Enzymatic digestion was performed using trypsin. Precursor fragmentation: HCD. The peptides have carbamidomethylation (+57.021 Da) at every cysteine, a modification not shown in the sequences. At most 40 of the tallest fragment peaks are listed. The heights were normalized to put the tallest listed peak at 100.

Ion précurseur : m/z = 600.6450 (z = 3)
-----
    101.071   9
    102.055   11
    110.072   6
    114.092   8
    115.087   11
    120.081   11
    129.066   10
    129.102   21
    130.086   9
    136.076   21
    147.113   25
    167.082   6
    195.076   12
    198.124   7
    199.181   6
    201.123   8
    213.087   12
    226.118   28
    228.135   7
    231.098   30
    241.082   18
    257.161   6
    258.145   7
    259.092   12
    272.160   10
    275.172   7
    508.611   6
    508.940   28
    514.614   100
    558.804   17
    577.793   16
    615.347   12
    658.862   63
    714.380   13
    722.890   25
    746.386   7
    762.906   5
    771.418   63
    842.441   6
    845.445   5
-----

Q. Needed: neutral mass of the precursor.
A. 1798.913 Da, obtained as 3 × (m/z − 1.00728).

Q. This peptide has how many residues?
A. A total of 15 residues.

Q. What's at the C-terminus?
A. K (lysine).

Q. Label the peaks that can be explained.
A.
147.113: y1 +K
275.172: y2 +Q
558.804: y9^2
615.347: y10^2 +I
658.862: y11^2 +S
722.890: y12^2 +Q
771.418: y13^2 +P
514.614: y13^3
259.092: b2 +EE
129.102: y1-H2O
130.086: y1-NH3
257.161: y2-H2O
258.145: y2-NH3
714.380: y12-NH3^2
762.906: y13-NH3^2
241.082: b2-H2O
102.055: a1
231.098: a2
198.124: int(PQ-CO)
201.123: int(SI)
226.118: int(PQ)
101.071: imm(Q)

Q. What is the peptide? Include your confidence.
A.
1. EEPQSISRDLQELQK (confident, 99%)